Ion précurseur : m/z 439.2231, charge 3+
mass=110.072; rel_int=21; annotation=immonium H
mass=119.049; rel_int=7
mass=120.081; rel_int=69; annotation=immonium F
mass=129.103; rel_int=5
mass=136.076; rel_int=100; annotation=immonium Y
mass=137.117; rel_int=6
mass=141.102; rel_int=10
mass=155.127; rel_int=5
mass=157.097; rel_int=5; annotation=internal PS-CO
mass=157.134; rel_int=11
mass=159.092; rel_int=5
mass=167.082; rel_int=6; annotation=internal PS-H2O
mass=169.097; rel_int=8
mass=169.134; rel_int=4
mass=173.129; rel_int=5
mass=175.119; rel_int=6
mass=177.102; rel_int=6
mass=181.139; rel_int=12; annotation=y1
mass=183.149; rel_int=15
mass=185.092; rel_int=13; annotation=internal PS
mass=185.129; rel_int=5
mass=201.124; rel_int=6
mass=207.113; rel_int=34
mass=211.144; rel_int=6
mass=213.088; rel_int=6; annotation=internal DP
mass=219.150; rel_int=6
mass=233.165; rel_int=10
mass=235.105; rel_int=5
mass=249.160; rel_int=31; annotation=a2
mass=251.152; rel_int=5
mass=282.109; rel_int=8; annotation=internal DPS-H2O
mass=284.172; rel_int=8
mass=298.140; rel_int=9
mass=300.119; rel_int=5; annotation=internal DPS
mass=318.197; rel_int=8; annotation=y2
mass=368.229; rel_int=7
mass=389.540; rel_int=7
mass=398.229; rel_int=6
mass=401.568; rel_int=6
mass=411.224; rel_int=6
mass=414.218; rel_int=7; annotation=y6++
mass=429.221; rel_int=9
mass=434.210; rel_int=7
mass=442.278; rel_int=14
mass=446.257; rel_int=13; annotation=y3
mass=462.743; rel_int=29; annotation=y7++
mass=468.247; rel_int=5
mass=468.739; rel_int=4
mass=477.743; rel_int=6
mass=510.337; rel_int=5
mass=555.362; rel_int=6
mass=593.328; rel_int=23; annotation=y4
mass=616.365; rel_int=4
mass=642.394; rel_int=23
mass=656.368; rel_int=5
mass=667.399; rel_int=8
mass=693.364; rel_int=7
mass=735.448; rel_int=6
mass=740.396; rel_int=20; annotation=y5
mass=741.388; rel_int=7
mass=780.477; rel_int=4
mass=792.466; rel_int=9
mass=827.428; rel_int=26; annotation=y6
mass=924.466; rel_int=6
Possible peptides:
- YLDPSFFQHR[Label:13C(6)] 0.99
Calculated monoisotopic mass: 1314.6452 Da | Bond coverage: 7 of 9 | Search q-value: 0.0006 | Source protein: Transmembrane 9 superfamily member 3 (TM9SF3, Q9HD45) | Residues: 211-220 | Organism: Homo sapiens | Observed mass: 1314.647 Da

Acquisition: Sample source (organism): Homo sapiens. The sample: strain: SNU-1; material: cells; health: stomach cancer; fraction: fraction 7. Enzyme: trypsin. Mass spectrometer: Q Exactive. Fragmentation method: HCD.